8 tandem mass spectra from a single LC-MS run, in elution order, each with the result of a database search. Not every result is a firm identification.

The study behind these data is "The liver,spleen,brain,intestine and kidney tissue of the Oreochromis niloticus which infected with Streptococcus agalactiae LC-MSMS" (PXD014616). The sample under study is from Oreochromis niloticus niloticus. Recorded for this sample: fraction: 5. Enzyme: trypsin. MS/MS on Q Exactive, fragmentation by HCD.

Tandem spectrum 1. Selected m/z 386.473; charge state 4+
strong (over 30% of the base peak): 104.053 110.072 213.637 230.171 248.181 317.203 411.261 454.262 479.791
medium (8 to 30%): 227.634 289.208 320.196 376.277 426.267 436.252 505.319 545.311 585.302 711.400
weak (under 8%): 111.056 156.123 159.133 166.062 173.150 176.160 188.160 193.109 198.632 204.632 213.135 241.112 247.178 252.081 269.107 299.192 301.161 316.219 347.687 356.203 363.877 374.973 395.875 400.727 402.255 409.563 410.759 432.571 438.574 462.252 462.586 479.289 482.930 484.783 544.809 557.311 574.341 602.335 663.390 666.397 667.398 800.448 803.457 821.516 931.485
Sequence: not identified

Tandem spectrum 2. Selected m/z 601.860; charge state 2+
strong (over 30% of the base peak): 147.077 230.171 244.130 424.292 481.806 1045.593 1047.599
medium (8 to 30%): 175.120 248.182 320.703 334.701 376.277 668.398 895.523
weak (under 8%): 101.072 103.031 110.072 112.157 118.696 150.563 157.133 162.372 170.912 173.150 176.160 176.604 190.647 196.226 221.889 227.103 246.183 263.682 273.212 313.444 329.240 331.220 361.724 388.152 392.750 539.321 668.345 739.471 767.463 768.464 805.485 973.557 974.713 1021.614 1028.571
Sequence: no peptide assigned

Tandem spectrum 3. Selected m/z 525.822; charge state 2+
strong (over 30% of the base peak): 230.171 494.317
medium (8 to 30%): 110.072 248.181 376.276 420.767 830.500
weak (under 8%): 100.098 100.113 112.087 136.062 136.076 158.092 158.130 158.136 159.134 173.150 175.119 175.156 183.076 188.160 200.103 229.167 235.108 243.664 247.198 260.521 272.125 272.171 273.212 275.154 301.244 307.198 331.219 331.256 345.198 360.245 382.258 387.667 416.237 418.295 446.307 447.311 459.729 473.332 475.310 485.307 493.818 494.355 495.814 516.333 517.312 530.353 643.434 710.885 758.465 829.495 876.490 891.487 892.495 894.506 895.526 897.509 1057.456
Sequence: no peptide assigned

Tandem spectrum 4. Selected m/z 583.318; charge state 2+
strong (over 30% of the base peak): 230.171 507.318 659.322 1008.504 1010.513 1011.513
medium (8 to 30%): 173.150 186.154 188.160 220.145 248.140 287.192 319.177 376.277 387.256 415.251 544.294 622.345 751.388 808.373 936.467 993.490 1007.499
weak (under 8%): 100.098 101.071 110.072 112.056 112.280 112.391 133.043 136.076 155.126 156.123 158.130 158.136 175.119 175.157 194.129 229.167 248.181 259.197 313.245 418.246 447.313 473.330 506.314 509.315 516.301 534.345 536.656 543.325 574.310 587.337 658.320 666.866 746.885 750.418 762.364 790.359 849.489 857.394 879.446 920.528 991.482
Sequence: no confident match

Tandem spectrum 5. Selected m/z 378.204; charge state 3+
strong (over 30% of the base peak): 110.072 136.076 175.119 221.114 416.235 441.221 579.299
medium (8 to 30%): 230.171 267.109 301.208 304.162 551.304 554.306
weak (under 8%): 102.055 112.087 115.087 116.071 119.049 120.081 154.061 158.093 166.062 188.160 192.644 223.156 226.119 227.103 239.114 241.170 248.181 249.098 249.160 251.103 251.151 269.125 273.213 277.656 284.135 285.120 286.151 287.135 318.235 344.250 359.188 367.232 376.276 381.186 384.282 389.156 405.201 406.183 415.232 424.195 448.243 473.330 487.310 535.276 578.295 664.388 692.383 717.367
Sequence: no peptide assigned

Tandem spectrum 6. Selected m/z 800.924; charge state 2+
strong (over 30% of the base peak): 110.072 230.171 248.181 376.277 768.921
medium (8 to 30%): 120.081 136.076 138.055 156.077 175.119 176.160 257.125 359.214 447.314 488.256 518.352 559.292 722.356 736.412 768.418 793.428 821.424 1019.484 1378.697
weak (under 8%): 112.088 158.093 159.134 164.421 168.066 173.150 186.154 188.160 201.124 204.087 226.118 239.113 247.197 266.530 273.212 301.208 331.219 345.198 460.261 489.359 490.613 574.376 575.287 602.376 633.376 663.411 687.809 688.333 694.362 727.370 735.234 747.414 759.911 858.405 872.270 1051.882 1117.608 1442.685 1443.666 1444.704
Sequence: (tmt)-EESFVM(ox)DAAK(tmt) 0.95
Interpreted peaks:
376.277 y1 +K(tmt)
447.314 y2 +A
518.352 y3 +A
633.376 y4 +D
359.214 b1 +(tmt)-E
488.256 b2 +E
575.287 b3 +S
722.356 b4 +F
821.424 b5 +V
1019.484 b7-CH4SO
331.219 a1
460.261 a2
694.362 a4
793.428 a5
768.921 precursor-CH4SO²⁺
120.081 imm F
230.171 whole tag

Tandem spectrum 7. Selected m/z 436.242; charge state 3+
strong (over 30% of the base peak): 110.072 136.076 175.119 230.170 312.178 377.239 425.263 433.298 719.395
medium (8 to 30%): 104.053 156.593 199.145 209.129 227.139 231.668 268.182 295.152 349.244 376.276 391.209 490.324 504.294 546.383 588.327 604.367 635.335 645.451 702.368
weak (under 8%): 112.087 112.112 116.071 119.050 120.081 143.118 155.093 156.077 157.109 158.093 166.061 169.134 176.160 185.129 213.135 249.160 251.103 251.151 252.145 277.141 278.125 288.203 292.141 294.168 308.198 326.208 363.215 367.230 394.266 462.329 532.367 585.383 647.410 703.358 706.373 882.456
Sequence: unassigned

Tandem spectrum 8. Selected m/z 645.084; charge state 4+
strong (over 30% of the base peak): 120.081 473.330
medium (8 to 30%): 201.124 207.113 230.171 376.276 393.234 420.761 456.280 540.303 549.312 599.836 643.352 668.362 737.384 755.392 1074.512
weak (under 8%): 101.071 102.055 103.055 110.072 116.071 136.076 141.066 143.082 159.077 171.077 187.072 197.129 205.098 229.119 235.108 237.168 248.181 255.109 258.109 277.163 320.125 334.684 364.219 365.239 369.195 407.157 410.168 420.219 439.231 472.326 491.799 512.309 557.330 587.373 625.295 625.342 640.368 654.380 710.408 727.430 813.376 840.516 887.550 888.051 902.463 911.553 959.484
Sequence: unidentified